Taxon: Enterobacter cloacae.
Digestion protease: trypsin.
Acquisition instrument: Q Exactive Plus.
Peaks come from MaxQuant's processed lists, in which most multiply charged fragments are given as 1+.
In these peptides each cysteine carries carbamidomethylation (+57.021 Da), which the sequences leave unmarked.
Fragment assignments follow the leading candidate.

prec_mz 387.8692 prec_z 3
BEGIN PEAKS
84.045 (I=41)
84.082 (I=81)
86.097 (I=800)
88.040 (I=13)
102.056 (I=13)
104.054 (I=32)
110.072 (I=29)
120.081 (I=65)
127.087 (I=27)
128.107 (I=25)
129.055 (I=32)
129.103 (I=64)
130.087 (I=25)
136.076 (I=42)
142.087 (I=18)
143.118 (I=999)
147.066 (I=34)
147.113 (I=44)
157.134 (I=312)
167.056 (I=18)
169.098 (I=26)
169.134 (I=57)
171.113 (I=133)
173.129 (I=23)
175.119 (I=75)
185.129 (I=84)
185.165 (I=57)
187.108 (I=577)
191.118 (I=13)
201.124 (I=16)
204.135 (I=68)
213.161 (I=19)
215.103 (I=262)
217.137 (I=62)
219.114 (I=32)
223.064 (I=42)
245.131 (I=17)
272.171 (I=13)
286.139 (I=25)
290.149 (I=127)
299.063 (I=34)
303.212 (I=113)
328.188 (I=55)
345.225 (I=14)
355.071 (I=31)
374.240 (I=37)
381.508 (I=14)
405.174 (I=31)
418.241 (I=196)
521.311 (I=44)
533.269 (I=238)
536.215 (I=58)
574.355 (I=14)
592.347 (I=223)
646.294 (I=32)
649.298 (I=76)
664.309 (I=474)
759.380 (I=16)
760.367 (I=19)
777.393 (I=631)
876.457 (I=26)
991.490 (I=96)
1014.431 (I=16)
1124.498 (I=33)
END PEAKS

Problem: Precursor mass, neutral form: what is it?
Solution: First m/z − 1.00728, then × 3: 1160.586 Da.

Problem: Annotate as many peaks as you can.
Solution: [(147.113, "y1 +K"), (303.212, "y2 +R"), (418.241, "y3 +D"), (533.269, "y4 +D"), (664.309, "y5 +M"), (777.393, "y6 +L"), (876.457, "y7 +V"), (991.490, "y8 +D"), (171.113, "b2 +GI"), (286.139, "b3 +D"), (129.103, "y1-18"), (130.087, "y1-17"), (646.294, "y5-18"), (759.380, "y6-18"), (760.367, "y6-17"), (143.118, "a2"), (185.165, "int. VL-28"), (187.108, "int. DV-28"), (213.161, "int. VL"), (215.103, "int. DV"), (217.137, "int. LM-28"), (245.131, "int. LM"), (328.188, "int. IDV"), (84.082, "imm. K-17"), (86.097, "imm. L/I"), (88.040, "imm. D"), (104.054, "imm. M")]

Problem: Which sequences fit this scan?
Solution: GIDVLMDDRK
How sure: 0.99

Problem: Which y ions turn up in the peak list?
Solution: y1, y2, y3, y4, y5, y6, y7 and y8.